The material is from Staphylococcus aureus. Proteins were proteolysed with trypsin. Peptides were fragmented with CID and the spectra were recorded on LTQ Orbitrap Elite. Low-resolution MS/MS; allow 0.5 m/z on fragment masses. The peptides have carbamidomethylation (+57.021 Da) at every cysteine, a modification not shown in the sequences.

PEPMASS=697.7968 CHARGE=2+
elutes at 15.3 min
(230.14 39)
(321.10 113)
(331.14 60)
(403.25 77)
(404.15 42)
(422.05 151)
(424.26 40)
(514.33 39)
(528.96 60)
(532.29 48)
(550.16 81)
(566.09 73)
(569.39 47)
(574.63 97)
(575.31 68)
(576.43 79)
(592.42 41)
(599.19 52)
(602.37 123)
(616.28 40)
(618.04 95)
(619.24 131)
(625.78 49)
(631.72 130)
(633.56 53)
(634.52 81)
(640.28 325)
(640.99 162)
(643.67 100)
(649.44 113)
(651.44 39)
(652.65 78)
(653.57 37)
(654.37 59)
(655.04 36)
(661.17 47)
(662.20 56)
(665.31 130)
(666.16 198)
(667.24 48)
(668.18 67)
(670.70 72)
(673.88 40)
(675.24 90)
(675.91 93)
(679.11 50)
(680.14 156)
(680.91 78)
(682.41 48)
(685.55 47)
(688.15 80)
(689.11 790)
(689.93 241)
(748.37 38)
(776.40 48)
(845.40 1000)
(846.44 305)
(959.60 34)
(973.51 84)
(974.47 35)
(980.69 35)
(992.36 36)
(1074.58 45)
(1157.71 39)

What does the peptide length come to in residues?
Peptide length = 11 residues.

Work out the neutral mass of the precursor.
(m/z − 1.00728) × 2 = 1393.579 Da.

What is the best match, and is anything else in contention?
CCTKPESERMP (confidence 0.99)

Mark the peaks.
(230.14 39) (?)
(321.10 113) (b2)
(331.14 60) (?)
(403.25 77) (y3)
(404.15 42) (?)
(422.05 151) (b3)
(424.26 40) (?)
(514.33 39) (y4-H2O)
(528.96 60) (?)
(532.29 48) (?)
(550.16 81) (b4)
(566.09 73) (?)
(569.39 47) (?)
(574.63 97) (?)
(575.31 68) (?)
(576.43 79) (?)
(592.42 41) (?)
(599.19 52) (?)
(602.37 123) (?)
(616.28 40) (?)
(618.04 95) (y10^2)
(619.24 131) (y5)
(625.78 49) (?)
(631.72 130) (?)
(633.56 53) (?)
(634.52 81) (?)
(640.28 325) (b10^2)
(640.99 162) (?)
(643.67 100) (?)
(649.44 113) (?)
(651.44 39) (?)
(652.65 78) (?)
(653.57 37) (?)
(654.37 59) (?)
(655.04 36) (?)
(661.17 47) (?)
(662.20 56) (?)
(665.31 130) (?)
(666.16 198) (?)
(667.24 48) (?)
(668.18 67) (?)
(670.70 72) (?)
(673.88 40) (?)
(675.24 90) (?)
(675.91 93) (?)
(679.11 50) (?)
(680.14 156) (?)
(680.91 78) (?)
(682.41 48) (?)
(685.55 47) (?)
(688.15 80) (?)
(689.11 790) (p-H2O^2)
(689.93 241) (?)
(748.37 38) (?)
(776.40 48) (b6)
(845.40 1000) (y7)
(846.44 305) (y7 M+1)
(959.60 34) (?)
(973.51 84) (y8)
(974.47 35) (?)
(980.69 35) (?)
(992.36 36) (b8)
(1074.58 45) (y9)
(1157.71 39) (?)